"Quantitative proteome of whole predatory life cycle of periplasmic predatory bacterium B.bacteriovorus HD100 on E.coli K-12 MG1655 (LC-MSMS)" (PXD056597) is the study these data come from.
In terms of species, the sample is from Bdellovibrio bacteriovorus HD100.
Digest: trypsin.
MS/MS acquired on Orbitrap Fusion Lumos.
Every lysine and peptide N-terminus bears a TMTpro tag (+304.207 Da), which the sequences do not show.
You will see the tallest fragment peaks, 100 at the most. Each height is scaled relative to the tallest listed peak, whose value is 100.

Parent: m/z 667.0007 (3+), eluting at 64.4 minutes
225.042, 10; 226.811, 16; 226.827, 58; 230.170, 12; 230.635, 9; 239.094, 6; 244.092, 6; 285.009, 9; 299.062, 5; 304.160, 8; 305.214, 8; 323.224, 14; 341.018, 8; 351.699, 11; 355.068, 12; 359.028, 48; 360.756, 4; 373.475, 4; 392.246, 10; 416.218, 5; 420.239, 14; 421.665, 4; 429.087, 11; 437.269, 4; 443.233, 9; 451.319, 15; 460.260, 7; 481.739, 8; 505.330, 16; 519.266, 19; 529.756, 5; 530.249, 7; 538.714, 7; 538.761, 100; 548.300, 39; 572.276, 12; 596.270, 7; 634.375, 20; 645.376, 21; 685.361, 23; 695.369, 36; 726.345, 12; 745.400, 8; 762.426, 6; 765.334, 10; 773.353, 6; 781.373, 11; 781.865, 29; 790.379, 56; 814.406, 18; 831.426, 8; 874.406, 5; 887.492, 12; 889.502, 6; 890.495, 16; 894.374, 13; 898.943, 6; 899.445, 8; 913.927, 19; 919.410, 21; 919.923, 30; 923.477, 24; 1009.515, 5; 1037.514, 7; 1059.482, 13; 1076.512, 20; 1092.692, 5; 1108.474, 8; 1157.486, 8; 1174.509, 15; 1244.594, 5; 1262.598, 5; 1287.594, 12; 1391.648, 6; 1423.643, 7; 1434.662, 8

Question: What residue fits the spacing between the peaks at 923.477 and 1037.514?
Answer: Peak-to-peak difference 114.037; matches asparagine (N), residue mass 114.043.

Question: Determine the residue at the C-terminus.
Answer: R, that is, arginine.

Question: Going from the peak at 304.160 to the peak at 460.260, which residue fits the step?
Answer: That is a gap of 156.100, so it matches arginine (R) (residue mass 156.101).

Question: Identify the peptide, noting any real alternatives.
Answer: DQFLDNMELERER - 99%

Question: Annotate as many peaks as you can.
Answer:
- y3^2, 230.635
- y2, 304.160
- tag ion, 305.214
- y5^2, 351.699
- a1, 392.246
- y6^2, 416.218
- b1, 420.239
- y3-17, 443.233
- y3, 460.260
- y7^2, 481.739
- y8-18^2, 529.756
- y8-17^2, 530.249
- y8^2, 538.761
- b2, 548.300
- y4-17, 572.276
- y9^2, 596.270
- y5-17, 685.361
- b3, 695.369
- y11^2, 726.345
- y12-18^2, 781.373
- y12-17^2, 781.865
- y12^2, 790.379
- y6-17, 814.406
- y6, 831.426
- b5, 923.477
- b6, 1037.514
- y8-17, 1059.482
- y8, 1076.512
- y9-17, 1174.509
- y10-17, 1287.594
- y11-17, 1434.662

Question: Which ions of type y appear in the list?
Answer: y2, y3, y5, y6, y7, y8, y9, y11 and y12.